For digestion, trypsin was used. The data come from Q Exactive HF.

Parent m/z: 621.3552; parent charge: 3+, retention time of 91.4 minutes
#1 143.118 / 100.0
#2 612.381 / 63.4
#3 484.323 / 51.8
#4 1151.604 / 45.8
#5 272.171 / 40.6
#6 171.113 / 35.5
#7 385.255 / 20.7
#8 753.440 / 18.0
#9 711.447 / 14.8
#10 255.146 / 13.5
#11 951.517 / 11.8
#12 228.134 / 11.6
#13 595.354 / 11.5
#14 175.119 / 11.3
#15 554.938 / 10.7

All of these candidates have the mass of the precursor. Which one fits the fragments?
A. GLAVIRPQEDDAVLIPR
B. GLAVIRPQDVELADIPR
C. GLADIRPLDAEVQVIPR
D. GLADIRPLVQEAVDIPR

Answer: C, GLADIRPLDAEVQVIPR.

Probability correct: 0.99
Fragment annotation: 175.12 y1, 272.17 y2, 385.26 y3, 484.32 y4, 612.38 y5, 711.45 y6, 753.44 y13++, 171.11 b2, 951.52 b9, 1151.60 b11, 255.15 y2-NH3, 595.35 y5-NH3, 143.12 a2, 228.13 int VQ